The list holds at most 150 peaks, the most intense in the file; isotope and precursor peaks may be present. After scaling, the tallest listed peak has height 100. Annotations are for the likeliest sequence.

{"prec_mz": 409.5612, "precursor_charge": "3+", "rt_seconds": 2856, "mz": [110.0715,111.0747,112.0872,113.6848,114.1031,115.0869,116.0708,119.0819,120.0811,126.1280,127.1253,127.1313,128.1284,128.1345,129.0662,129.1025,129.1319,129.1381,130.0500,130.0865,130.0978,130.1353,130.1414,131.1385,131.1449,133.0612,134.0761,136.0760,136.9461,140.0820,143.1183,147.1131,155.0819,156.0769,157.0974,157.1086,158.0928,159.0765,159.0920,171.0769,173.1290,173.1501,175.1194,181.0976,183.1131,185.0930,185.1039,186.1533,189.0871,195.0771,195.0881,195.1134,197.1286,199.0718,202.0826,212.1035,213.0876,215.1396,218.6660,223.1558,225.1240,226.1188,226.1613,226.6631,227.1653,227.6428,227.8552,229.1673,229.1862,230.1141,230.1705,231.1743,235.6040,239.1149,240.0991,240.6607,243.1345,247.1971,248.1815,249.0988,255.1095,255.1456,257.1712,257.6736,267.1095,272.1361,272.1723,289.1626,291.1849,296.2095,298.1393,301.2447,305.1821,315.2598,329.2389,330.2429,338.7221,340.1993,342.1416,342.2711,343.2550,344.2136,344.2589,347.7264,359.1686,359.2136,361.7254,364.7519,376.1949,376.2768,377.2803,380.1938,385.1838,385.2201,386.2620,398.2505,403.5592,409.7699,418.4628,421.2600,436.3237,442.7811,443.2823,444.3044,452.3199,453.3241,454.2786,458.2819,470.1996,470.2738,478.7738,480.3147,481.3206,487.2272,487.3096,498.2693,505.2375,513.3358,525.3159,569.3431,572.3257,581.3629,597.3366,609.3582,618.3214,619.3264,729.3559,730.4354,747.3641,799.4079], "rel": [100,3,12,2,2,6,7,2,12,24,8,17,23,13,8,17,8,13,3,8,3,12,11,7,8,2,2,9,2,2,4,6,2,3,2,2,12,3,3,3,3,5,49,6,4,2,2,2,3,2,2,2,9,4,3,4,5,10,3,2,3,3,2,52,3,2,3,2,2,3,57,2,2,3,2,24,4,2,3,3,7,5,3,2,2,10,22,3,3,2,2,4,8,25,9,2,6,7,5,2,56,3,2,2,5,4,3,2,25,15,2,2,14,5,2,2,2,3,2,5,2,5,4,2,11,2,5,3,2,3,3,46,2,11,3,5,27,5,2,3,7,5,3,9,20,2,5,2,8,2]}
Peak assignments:
175.1194  y1
289.1626  y2
376.1949  y3
505.2375  y4
618.3214  y5
747.3641  y6
343.2550  b1
480.3147  b2
240.6607  b2^2
609.3582  b3
305.1821  b3^2
361.7254  b4^2
157.1086  y1-18
158.0928  y1-17
272.1361  y2-17
359.1686  y3-17
487.2272  y4-18
729.3559  y6-18
315.2598  a1
452.3199  a2
581.3629  a3
403.5592  precursor-18^3
202.0826  SN internal
215.1396  EL-28 internal
225.1240  EL-18 internal
239.1149  HE-28 internal
243.1345  EL internal
249.0988  HE-18 internal
267.1095  HE internal
380.1938  HEL internal
110.0715  imm H
112.0872  imm R-17
230.1705  whole tag
126.1280  tag reporter
127.1253  tag reporter
127.1313  tag reporter
128.1284  tag reporter
128.1345  tag reporter
129.1319  tag reporter
129.1381  tag reporter
130.1353  tag reporter
130.1414  tag reporter
131.1385  tag reporter
131.1449  tag reporter
111.0747  imm H iso1
231.1743  whole tag iso1
344.2589  b1 iso1
453.3241  a2 iso1
481.3206  b2 iso1
619.3264  y5 iso1
Leading candidate: [TMT6plex]-LHELESNR
Confidence: high
Alternatives: none found
Modifications: a TMT 6/10/11-plex tag on the N-terminus | Formula: C49[13C]4H88N15[15N]O17 | Calculated mass: 1225.6618 Da | Precursor mass error: -0.0 ppm | Intensity explained: 61% | Cleavages seen: 7 of 7 | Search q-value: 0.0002 | Taxon: Drosophila melanogaster | Stretches of unproven order: none

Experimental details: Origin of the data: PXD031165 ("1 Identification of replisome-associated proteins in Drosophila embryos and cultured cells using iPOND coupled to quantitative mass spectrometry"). Organism: Drosophila melanogaster. Recorded for this sample: extract: iPOND streptavidin pull-down of EdU-labelled nascent chromatin; multiplexed conditions: EdU pulse and thymidine chase replicates. The enzyme used for digestion was trypsin. The spectra were recorded with HCD fragmentation.